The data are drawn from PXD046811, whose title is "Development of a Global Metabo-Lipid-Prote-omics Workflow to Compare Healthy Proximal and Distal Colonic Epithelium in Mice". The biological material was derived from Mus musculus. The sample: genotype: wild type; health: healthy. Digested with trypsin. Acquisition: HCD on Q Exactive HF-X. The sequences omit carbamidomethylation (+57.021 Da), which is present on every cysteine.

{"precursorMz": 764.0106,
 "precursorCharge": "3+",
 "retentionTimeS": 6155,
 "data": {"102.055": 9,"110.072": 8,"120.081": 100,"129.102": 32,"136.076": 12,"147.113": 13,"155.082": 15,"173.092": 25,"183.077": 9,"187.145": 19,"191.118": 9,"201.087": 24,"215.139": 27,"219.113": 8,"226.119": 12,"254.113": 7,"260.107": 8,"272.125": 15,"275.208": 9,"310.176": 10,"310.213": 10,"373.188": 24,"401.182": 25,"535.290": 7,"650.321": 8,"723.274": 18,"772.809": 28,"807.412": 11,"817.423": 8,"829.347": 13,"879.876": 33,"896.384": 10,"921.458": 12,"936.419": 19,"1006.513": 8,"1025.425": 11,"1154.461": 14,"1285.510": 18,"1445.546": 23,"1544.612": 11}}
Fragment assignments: 147.113 -> y1, 275.208 -> y2, 535.290 -> y4, 650.321 -> y5, 896.384 -> y7, 1025.425 -> y8, 1154.461 -> y9, 1285.510 -> y10, 1445.546 -> y11, 723.274 -> y11(2+), 1544.612 -> y12, 772.809 -> y12(2+), 829.347 -> y13(2+), 879.876 -> y14(2+), 936.419 -> y15(2+), 201.087 -> b2, 272.125 -> b3, 129.102 -> y1-H2O, 183.077 -> b2-H2O, 254.113 -> b3-H2O, 401.182 -> b4-H2O, 102.055 -> a1, 173.092 -> a2, 187.145 -> int. LT-CO, 191.118 -> int. AF-CO, 215.139 -> int. LT, 219.113 -> int. AF, 260.107 -> int. VC, 373.188 -> int. IVC, 120.081 -> immonium F
Best candidate: EAAFLTIVCMEEMDDMEKK
Certainty: 0.99
Elemental formula: C96H156N22O34S4
Precursor error: +2.7 ppm
Matched intensity: 85%
Precursor neutral mass: 2289.010 Da
Order not fixed by the main ion series: E1-A2, M13-D14, M16-E17